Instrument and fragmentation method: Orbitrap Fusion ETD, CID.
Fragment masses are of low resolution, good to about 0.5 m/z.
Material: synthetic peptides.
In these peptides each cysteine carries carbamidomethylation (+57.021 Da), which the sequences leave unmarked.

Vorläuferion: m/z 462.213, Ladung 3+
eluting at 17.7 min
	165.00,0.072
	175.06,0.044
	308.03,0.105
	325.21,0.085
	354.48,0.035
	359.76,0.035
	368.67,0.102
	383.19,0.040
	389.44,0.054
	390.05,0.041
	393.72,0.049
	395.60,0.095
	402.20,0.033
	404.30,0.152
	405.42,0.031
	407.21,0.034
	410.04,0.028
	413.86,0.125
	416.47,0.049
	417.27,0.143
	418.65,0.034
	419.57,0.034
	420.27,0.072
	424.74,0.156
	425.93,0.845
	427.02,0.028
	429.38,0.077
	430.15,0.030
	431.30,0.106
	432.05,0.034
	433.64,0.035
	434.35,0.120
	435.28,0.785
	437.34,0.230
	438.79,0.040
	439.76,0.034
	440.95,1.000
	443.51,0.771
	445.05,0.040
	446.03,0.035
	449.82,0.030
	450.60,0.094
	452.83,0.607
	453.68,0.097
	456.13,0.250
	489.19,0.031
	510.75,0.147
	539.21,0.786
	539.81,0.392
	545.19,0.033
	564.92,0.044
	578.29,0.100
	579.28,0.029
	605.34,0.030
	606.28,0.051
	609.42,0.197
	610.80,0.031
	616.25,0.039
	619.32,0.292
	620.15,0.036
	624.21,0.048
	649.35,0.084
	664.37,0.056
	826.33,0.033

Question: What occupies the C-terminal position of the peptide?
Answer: R, arginine.

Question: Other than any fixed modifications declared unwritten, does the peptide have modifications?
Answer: Yes, namely oxidation on M1.

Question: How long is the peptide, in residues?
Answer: Number of residues: 11.

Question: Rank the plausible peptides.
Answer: M[Oxidation]CGFSHAFQKR
Assignment confidence: 99%

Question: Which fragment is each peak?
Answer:
y1: 175.06
b2: 308.03
y5^2: 325.21
b6^2: 368.67
y6^2: 393.72
b7^2 or b10^3: 404.30
y3: 431.30
y7^2: 437.34
p-H2O^3: 456.13
y8^2: 510.75
y9^2: 539.21
y4: 578.29
y4 isotope: 579.28
y10^2: 619.32
y5: 649.35

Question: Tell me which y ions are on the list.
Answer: y1, y3, y4, y5, y6, y7, y8, y9 and y10.